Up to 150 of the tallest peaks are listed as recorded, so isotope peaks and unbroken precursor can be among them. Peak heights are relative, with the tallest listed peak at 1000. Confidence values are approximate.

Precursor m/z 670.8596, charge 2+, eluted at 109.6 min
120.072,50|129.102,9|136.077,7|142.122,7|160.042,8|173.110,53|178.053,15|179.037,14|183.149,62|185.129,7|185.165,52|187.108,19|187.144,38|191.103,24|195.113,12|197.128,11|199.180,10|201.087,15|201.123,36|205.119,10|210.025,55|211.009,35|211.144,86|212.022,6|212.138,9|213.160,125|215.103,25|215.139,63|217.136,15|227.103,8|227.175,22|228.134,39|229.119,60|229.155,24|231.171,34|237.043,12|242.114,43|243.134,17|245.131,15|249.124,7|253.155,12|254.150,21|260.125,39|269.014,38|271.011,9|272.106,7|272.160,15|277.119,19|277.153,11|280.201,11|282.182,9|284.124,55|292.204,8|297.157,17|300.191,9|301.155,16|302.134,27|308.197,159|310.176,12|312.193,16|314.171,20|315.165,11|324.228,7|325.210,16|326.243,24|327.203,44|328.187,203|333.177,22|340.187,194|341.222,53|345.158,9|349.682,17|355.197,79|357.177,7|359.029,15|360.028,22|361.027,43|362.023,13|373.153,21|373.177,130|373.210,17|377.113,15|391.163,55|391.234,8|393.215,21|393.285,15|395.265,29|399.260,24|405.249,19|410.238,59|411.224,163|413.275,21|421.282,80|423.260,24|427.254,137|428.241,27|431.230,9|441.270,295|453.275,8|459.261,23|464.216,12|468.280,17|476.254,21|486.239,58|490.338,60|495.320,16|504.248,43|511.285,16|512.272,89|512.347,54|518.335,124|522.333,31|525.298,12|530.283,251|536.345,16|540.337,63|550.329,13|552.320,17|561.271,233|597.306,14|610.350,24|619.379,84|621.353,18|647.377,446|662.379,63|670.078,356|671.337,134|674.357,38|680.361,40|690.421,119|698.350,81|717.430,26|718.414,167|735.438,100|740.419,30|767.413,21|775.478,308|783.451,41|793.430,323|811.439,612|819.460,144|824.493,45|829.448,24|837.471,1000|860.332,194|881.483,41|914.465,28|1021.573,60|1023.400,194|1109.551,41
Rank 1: ITGTMPPLPLEAT
Match confidence: 99%
Calculated monoisotopic mass: 1339.7057 Da
Share of listed intensity explained: 45%
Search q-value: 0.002
Species: Homo sapiens
Measured neutral mass: 1339.705 Da
Residues whose order the peaks leave open: I1-T2, P9-L10, A12-T13
Peak identities: y8+ (837.471), b8+ (811.439), PPLPLE internal (647.377), b8-H2O+ (793.430), y5+ (530.283), PLE internal (340.187), PLEA internal (411.224), PPL internal (308.197), y8-H2O+ (819.460), PPLPL internal (518.335), y5-H2O+ (512.272), b7+ (698.350), PLPL internal (421.282), b4-H2O+ (355.197), b2+ (215.139), b10+ (1021.573), b5-H2O+ (486.239), TGTM internal (391.163), TGT-H2O internal (242.114), b5+ (504.248), TGT internal (260.125), a2+ (187.144), y7+ (740.419), y3-H2O+ (302.134), y2+ (191.103), b3-H2O+ (254.150), a5+ (476.254), LEA internal (314.171), PPLP internal (405.249), b4+ (373.210), b3+ (272.160), b2-H2O+ (197.128), LPL internal (324.228)

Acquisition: The sample is from Homo sapiens. Recorded for this sample: material: synovial tissue biopsy; clinical group: rheumatoid arthritis, lymphoid pathotype; treatment: none (treatment-naive); extract: total proteome. Digestion protease: trypsin. Acquisition instrument: Q Exactive.